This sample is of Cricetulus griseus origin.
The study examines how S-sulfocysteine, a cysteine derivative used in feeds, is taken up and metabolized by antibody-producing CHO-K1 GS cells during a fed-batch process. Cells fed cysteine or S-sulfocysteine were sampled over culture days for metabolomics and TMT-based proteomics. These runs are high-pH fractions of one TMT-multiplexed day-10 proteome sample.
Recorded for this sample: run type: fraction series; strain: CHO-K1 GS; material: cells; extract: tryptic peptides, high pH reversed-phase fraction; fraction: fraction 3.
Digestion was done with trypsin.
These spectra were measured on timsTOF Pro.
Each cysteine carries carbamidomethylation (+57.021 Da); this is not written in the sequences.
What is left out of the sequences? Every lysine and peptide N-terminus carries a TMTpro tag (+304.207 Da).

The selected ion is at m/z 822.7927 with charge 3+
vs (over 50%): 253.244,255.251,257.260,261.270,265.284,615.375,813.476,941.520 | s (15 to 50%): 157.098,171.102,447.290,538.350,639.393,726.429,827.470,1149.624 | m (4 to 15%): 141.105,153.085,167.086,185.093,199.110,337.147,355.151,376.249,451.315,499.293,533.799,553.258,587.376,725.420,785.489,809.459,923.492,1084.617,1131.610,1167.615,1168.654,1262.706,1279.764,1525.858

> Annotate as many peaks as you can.
* 451.32 = y(1) +K
* 538.35 = y(2) +S
* 639.39 = y(3) +T
* 726.43 = y(4) +S
* 827.47 = y(5) +T
* 941.52 = y(6) +N
* 1168.65 = y(8) +NI
* 376.25 = b(1) +A
* 447.29 = b(2) +A
* 615.38 = b(4) +PA
* 813.48 = b(6) +PT
* 1084.62 = b(9) +PSS
* 1525.86 = b(13)
* 809.46 = y(5)-H2O
* 1167.62 = b(10)-H2O
* 157.10 = internal PS-CO
* 185.09 = internal PS

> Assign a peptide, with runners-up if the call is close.
AAPAPTPSSTININTSTSK, 0.99

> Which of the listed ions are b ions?
b1, b2, b4, b6, b9 and b13.

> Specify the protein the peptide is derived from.
CDK2-associated and cullin domain-containing protein 1 (Cacul1, A0A8C2LTS2), residues 94 to 112.

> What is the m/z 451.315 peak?
m/z 451.315 represents y(1), namely the last residue (K), charge 1+.